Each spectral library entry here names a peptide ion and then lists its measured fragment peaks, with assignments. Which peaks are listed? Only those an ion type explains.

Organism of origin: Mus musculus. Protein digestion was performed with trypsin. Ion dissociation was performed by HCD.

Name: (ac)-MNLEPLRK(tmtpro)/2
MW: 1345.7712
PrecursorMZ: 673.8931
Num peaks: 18
146.063 182 a1
174.058 279 b1
288.101 879 b2
305.214 249 intact tag
373.190 234 a3
400.769 348 y4-17^2+
401.186 420 b3
409.283 956 y4^2+
451.321 782 y1
530.346 140 y6^2+
587.367 145 y7^2+
664.888 170 p-18^2+
665.379 234 p-17^2+
800.531 999 y4-17
817.559 548 y4
896.464 346 b7
929.579 153 y5-17
946.600 180 y5
Estimated confidence: firm

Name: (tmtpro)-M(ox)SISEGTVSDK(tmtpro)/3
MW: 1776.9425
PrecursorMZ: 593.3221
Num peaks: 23
199.072 45 int SE-18
217.082 77 int SE
274.104 50 int SEG
451.321 259 y1
452.251 63 b1
539.283 117 b2
566.348 282 y2
588.369 36 b3-64
624.372 44 a3
634.357 41 b3-18
635.370 45 y3-18
652.367 340 b3
653.378 999 y3
675.401 36 b4-64
721.389 41 b4-18
739.399 172 b4
752.449 134 y4
804.444 42 b5-64
868.442 135 b5
925.464 123 b6
962.513 33 b7-64
1008.500 322 b7-18
1026.511 141 b7
Estimated confidence: firm

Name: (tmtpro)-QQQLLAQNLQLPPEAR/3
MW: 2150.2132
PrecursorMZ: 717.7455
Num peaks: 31
175.119 72 y1
200.103 60 int AQ
242.150 49 int QL
243.109 61 int QN
246.156 182 y2
285.156 84 y5^2+
314.146 58 int AQN
356.193 70 int QNL
427.230 56 int LAQN
433.274 153 b1
472.252 86 y4
552.278 87 y5-17
561.332 114 b2
569.304 999 y5
682.389 309 y6
689.391 415 b3
774.481 47 a4
793.421 72 y7-17
802.475 523 b4
810.447 317 y7
915.559 428 b5
923.531 164 y8
986.596 286 b6
1037.574 188 y9
1114.655 99 b7
1148.607 58 y10-17
1165.632 105 y10
1219.646 48 y11-17
1228.699 52 b8
1236.671 139 y11
1349.756 47 y12
Estimated confidence: firm

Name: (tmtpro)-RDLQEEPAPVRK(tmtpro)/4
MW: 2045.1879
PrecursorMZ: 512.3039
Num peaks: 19
288.675 260 b2^2+
305.215 297 intact tag
393.762 227 y4-17^2+
451.320 154 y1
473.768 249 b5^2+
486.320 999 y6^2+
508.051 97 p-17^4+
508.300 92 p-17^4+ isotope
532.633 104 b11^3+
538.289 814 b6^2+
550.841 296 y7^2+
559.316 268 b2-17
586.815 114 b7^2+
590.395 144 y2-17
615.363 259 y8^2+
622.334 629 b8^2+
670.881 99 y9-17^2+
672.401 152 b3-17
735.934 210 y10^2+
Estimated confidence: firm

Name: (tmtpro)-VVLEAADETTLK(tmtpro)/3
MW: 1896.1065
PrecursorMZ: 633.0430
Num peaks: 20
187.071 46 int AD
243.134 52 int LE
245.077 143 int DE
258.109 108 int AAD
305.214 58 intact tag
316.114 42 int ADE
404.283 136 b1
451.320 999 y1
503.352 258 b2
564.404 558 y2
616.435 340 b3
665.451 344 y3
745.478 548 b4
766.497 190 y4
816.516 291 b5
887.552 260 b6
895.539 56 y5
1002.579 196 b7
1010.569 58 y6
1131.625 85 b8
Estimated confidence: firm